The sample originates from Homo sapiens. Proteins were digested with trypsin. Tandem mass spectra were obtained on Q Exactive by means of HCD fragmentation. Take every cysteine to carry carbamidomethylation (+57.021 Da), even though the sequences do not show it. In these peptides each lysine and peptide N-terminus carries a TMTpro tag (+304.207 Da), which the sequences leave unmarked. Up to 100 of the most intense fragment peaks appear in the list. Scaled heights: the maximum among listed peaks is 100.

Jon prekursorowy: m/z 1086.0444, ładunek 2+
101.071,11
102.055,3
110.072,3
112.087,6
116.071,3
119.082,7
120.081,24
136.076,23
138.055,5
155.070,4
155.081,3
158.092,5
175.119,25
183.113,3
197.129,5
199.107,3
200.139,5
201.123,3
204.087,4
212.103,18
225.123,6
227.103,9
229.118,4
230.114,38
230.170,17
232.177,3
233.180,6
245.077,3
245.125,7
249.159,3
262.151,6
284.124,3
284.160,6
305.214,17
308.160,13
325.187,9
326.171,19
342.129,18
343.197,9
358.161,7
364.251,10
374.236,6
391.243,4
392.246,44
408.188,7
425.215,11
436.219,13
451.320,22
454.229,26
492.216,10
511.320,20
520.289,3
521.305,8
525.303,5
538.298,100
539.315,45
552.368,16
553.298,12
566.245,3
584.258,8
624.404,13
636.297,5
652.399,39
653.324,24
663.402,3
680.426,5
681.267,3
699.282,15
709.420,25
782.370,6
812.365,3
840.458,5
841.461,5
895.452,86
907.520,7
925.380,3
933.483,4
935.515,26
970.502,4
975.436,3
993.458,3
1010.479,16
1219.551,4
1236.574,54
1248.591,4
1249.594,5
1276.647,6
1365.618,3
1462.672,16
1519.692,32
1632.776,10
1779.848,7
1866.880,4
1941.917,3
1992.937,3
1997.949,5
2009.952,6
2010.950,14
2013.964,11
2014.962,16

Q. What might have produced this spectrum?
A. SFLGPEPEDLEDLYSR
Confidence: 0.99
Other possibilities: none in contention

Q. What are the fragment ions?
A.
  538.298 y4
  895.452 y7
  1236.574 y10
  539.315 b2
  392.246 b1
  652.399 b3
  1519.692 y13
  935.515 b6
  175.119 y1
  709.420 b4
  653.324 y5
  120.081 immonium F
  136.076 immonium Y
  511.320 a2
  342.129 PED internal
  305.214 cleaved tag
  1010.479 y8
  1462.672 y12
  699.282 PEDLED internal
  624.404 a3
  425.215 y3
  1632.776 y14
  364.251 a1
  227.103 PE internal
  584.258 PEDLE internal
  521.305 b2-18
  245.125 y2-17
  358.161 EDL internal
  907.520 a6
  1779.848 y15
  408.188 y3-17
  112.087 immonium R-17
  262.151 y2
  782.370 y6
  1276.647 b9
  636.297 y5-17
  158.092 y1-17
  229.118 DL internal
  1219.551 y10-17
  155.081 GP internal
  1365.618 y11
  993.458 y8-17
  245.077 ED internal
  520.289 y4-18
  201.123 DL-28 internal
  284.124 GPE internal
  102.055 immonium E
  199.107 PE-28 internal